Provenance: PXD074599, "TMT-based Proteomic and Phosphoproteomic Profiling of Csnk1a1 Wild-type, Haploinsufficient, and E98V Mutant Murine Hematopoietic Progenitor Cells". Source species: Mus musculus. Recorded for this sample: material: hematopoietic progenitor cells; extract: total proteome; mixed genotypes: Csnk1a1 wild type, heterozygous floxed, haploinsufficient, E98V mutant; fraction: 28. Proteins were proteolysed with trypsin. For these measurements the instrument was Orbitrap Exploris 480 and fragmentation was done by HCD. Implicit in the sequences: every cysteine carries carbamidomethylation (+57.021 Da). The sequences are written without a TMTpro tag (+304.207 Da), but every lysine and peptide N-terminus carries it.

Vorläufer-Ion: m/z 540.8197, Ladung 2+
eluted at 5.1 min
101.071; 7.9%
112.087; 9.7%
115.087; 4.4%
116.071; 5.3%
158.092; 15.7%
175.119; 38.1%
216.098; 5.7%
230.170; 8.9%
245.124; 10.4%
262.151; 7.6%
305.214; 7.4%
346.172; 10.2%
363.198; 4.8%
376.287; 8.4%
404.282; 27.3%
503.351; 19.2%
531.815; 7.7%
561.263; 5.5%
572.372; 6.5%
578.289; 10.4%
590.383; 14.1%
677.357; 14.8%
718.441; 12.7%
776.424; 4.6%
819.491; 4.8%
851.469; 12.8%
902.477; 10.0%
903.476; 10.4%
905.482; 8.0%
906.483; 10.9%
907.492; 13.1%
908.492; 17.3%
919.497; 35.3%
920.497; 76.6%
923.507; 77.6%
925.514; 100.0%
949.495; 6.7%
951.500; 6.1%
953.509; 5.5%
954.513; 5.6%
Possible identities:
1. VVSQTSR	99%
Mods: only the fixed ones
Molecular formula: C39[13C]7H82N12[15N]2O15
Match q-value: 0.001
Protein match: Signal peptide peptidase-like 2B (Sppl2b, Q3TD49)
Position in protein: 26-32
Organism: Mus musculus
Measured neutral mass: 1079.625 Da
Peak assignments:
| m/z | ion |
|---|---|
| 175.119 | y1 |
| 262.151 | y2 |
| 363.198 | y3 |
| 578.289 | y5 |
| 677.357 | y6 |
| 404.282 | b1 |
| 503.351 | b2 |
| 590.383 | b3 |
| 718.441 | b4 |
| 819.491 | b5 |
| 158.092 | y1-17 |
| 245.124 | y2-17 |
| 346.172 | y3-17 |
| 561.263 | y5-17 |
| 572.372 | b3-18 |
| 376.287 | a1 |
| 531.815 | precursor-18^2 |
| 101.071 | imm. Q |
| 112.087 | imm. R-17 |
| 305.214 | intact tag |